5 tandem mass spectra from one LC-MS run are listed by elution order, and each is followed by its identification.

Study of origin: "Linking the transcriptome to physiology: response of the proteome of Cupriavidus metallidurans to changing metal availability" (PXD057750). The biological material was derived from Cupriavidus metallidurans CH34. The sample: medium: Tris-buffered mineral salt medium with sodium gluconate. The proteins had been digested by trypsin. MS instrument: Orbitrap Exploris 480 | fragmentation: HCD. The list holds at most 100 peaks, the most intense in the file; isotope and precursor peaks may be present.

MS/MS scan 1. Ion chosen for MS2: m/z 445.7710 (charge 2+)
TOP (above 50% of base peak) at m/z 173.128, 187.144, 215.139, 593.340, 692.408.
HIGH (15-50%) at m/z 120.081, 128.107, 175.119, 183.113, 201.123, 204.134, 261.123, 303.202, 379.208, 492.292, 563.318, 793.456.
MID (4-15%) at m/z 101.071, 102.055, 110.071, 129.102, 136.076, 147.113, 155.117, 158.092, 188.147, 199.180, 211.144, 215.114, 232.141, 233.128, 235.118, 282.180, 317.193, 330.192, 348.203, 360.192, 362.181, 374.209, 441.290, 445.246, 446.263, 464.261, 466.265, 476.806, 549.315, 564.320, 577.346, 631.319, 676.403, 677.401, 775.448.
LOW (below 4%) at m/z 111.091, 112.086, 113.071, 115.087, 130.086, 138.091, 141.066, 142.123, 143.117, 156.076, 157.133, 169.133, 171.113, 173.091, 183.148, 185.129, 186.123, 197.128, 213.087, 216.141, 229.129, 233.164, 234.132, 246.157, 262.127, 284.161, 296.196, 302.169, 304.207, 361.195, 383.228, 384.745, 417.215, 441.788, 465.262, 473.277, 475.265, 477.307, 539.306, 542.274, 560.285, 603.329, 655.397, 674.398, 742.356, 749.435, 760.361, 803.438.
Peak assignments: 147.113 = y1, 204.134 = y2, 303.202 = y3, 466.265 = y4, 563.318 = y5, 676.403 = y6, 215.139 = b2, 129.102 = y1-H2O, 130.086 = y1-NH3, 186.123 = y2-H2O, 330.192 = y6-NH3++, 197.128 = b2-H2O, 187.144 = a2, 360.192 = internal-PYV, 374.209 = internal-IPY, 417.215 = internal-PYVG, 473.277 = internal-IPYV, 136.076 = imm(Y), 188.147 = a2 M+1, 216.141 = b2 M+1, 304.207 = y3 M+1, 361.195 = internal-PYV M+1, 564.320 = y5 M+1, 677.401 = y6 M+1
First choice: TLIPYVGK
Conf.: 0.99
Explained intensity: 32%
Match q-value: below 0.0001
From protein: DNA topoisomerase 4 subunit A (parC, Q1LKD0)
Order not shown by the fragments: T1-L2
Apparently also in the isolation window: HPLPDAELFAAR (3+, m/z 446.24): 175.119 = y1, 235.118 = b2, 246.157 = y2, 317.193 = y3, 348.203 = b3, 464.261 = y4, 560.285 = b5, 577.346 = y5, 631.319 = b6, 760.361 = b7

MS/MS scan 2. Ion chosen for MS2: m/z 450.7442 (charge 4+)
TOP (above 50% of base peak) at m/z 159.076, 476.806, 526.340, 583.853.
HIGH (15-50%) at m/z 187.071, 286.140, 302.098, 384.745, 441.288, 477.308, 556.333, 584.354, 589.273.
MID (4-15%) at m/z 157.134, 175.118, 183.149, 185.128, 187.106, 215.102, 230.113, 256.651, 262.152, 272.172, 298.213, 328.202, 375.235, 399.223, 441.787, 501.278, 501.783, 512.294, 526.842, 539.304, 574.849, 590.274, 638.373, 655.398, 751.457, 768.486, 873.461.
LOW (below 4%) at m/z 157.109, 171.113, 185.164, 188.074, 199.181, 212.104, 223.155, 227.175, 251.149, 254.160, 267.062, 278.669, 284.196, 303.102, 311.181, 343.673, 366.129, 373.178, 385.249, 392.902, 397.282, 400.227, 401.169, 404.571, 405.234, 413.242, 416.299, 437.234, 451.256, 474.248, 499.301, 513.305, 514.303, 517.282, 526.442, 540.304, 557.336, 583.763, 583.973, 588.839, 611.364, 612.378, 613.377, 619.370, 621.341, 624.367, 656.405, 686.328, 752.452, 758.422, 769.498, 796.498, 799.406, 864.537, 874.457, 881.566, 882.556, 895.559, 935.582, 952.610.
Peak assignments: 175.118 = y1, 262.152 = y2, 375.235 = y3, 512.294 = y4, 256.651 = y4++, 611.364 = y5, 758.422 = y6, 873.461 = y7, 437.234 = y7++, 501.278 = y8++, 404.571 = y10+++, 254.160 = b2, 311.181 = b3, 474.248 = b4, 589.273 = b5, 686.328 = b6, 343.673 = b6++, 799.406 = b7, 157.109 = y1-H2O, 286.140 = b5-H2O++, 501.783 = y8++ M+1, 590.274 = b5 M+1, 874.457 = y7 M+1
First choice: RPGYDPIKDFVHISR
Conf.: 0.90
Explained intensity: 12%
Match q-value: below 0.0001
From protein: Extra-cytoplasmic solute receptor protein (bug, Q1LFI6)
Order not shown by the fragments: R1-P2

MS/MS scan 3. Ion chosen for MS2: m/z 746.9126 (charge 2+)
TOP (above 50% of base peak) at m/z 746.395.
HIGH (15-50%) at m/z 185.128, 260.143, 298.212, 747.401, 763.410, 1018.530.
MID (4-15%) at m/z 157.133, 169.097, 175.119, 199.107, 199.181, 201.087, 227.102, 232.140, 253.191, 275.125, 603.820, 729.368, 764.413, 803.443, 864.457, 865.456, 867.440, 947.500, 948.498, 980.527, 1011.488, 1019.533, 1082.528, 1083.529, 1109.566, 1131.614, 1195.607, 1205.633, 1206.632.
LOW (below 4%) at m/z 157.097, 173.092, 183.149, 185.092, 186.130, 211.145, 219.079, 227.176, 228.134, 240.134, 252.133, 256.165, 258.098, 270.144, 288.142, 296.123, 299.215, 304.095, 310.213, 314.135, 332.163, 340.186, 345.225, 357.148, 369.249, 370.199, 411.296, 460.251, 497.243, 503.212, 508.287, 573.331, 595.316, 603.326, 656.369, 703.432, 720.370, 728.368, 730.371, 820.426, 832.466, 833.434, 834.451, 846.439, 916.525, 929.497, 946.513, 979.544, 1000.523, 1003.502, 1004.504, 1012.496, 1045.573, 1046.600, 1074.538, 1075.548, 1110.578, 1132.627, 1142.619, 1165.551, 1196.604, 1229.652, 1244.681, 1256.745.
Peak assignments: 175.119 = y1, 232.140 = y2, 345.225 = y3, 508.287 = y4, 595.316 = y5, 763.410 = y7, 864.457 = y8, 1011.488 = y9, 1082.528 = y10, 1195.607 = y11, 185.128 = b2, 298.212 = b3, 411.296 = b4, 846.439 = y8-H2O, 497.243 = y9-H2O++, 1018.530 = y10-CH4SO, 1131.614 = y11-CH4SO, 157.133 = a2, 252.133 = internal-TPA-H2O, 270.144 = internal-TPA, 332.163 = internal-LAM[+15.9949], 186.130 = b2 M+1, 299.215 = b3 M+1, 764.413 = y7 M+1, 865.456 = y8 M+1, 1012.496 = y9 M+1, 1019.533 = y10-CH4SO M+1, 1083.529 = y10 M+1, 1196.604 = y11 M+1
First choice: ALLLAM[+15.9949]TPASYIGR
Conf.: 0.99
Explained intensity: 38%
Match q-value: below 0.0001
From protein: Adenylosuccinate lyase (purB, Q1LJ47)
Order not shown by the fragments: A1-L2, P8-A9
Apparently also in the isolation window: AESPELFM[+15.9949]LGLDR (2+, m/z 747.37): 201.087 = b2, 460.251 = y4, 573.331 = y5, 720.370 = y6, 867.440 = y7, 980.527 = y8, 1109.566 = y9

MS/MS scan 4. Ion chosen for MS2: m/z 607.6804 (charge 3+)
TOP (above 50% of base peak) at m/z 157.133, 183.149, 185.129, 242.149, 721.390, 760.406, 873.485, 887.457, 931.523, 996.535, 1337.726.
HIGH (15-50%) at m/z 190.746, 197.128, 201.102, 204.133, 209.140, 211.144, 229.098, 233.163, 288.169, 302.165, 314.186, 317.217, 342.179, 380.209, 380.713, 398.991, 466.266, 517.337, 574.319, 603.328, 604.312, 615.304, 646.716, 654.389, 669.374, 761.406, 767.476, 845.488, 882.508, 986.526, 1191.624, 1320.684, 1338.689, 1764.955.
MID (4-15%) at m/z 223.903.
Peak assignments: 204.133 = y2, 317.217 = y3, 574.319 = y5, 721.390 = y6, 931.523 = y8, 466.266 = y8++, 669.374 = y12++, 242.149 = b2, 603.328 = b5-H2O, 604.312 = b5-NH3, 302.165 = b5-H2O++, 760.406 = b7-NH3, 380.209 = b7-H2O++, 873.485 = b8-NH3, 380.713 = b7-H2O++ M+1, 761.406 = b7-NH3 M+1
First choice: QLELHVGLPLFEQLGK
Conf.: 0.90
Explained intensity: 41%
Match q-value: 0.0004
From protein: LysR-type transcriptional regulator (cbbR3, Q1LF46)
Order not shown by the fragments: Q1-L2, E3-L4, H5-L8, P9-L10, E12-Q13, G15-K16

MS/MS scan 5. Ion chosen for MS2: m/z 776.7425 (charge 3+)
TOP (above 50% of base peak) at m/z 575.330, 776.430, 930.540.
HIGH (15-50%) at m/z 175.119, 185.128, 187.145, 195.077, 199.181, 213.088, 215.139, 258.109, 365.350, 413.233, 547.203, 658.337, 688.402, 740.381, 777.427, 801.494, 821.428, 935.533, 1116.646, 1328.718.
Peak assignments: 175.119 = y1, 575.330 = y4, 688.402 = y5, 801.494 = y6, 930.540 = y7, 1116.646 = y9, 1328.718 = y11, 187.145 = internal-TL-CO, 213.088 = internal-PD, 215.139 = internal-TL
First choice: SDTLNDILGAPDSVELITWLR
Conf.: 0.90
Explained intensity: 47%
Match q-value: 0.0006
From protein: Bis(5'-nucleosyl)-tetraphosphatase, symmetrical (apaH, Q1LJR7)
Order not shown by the fragments: S1-A10, P11-D12, S13-V14, T18-L20